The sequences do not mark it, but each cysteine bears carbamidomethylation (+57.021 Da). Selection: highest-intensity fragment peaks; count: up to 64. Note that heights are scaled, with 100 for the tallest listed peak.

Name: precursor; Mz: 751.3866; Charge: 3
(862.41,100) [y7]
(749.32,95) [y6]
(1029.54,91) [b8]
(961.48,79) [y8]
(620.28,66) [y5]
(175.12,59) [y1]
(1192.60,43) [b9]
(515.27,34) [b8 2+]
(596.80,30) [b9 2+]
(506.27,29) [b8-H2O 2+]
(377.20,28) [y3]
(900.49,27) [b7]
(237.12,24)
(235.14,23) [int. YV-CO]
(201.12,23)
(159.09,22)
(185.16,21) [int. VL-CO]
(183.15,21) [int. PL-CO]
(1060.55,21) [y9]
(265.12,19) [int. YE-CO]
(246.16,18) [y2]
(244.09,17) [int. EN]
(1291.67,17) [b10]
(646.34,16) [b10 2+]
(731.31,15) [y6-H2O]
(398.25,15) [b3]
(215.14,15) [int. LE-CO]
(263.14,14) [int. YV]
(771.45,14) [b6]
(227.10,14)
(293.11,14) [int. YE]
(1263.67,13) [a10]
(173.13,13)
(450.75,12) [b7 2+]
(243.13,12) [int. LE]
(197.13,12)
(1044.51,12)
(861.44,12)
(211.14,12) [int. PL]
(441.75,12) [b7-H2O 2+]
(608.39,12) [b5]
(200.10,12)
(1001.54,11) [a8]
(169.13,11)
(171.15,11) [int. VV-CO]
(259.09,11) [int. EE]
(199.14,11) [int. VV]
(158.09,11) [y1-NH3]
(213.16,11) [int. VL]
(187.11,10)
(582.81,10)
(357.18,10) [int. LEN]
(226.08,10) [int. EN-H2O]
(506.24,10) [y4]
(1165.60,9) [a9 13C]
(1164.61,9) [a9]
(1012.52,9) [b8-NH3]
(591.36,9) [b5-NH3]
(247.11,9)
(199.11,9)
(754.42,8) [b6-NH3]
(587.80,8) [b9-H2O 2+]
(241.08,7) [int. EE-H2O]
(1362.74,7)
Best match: QLRPLYEEYVVLENEMAR, probability 99%
Elemental formula: C100H158N26O31S
Calculated monoisotopic mass: 2251.1307 Da
Bond coverage: 14 of 17
Order taken from the database: Q1-R3, P4-L5

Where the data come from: The enzyme used for digestion was trypsin. Data were collected with HCD fragmentation on Q Exactive.